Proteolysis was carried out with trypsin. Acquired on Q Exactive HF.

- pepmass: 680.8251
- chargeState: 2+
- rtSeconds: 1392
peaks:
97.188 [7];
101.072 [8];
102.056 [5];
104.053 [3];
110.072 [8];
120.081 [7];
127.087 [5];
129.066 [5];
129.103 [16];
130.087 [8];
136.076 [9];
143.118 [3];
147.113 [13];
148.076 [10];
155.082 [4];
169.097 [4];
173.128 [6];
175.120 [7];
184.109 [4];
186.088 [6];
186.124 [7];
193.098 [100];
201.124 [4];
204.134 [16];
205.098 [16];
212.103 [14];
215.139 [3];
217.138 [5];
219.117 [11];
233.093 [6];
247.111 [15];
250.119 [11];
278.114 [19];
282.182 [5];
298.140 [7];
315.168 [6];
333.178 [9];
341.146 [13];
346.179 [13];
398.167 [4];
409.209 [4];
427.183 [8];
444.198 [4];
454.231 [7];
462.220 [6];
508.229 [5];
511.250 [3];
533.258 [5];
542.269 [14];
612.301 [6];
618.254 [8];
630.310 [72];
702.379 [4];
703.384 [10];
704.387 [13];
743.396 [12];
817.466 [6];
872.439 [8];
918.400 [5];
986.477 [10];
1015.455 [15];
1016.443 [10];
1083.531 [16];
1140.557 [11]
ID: (cam)-YGPNELPAEEGK [85%]
Mods: carbamidomethylation on the N-terminus | Formula: C59H89N15O22 | Theoretical neutral mass: 1359.6307 Da | Precursor mass error: +3.7 ppm | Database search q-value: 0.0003
Peaks accounted for: a1+ at 193.098 | y6+ at 630.310 | b2+ at 278.114 | y2+ at 204.134 | y1-H2O+ at 129.103 | y10+ at 1083.531 | y10++ at 542.269 | int PN at 212.103 | int PNE at 341.146 | y1+ at 147.113 | y7+ at 743.396 | a2+ at 250.119 | y11+ at 1140.557 | y9+ at 986.477 | Imm-Y at 136.076 | y3+ at 333.178 | y1-NH3+ at 130.087 | y8+ at 872.439 | int PAEE at 427.183 | b5+ at 618.254 | int PNEL at 454.231 | int PAE at 298.140 | y2-H2O+ at 186.124 | y4+ at 462.220 | y6-H2O+ at 612.301 | y3-H2O+ at 315.168 | y5+ at 533.258 | Imm-E at 102.056 | int LPA at 282.182 | int GP-CO at 127.087 | int GPNE at 398.167 | int GP at 155.082 | int PN-CO at 184.109 | int PA at 169.097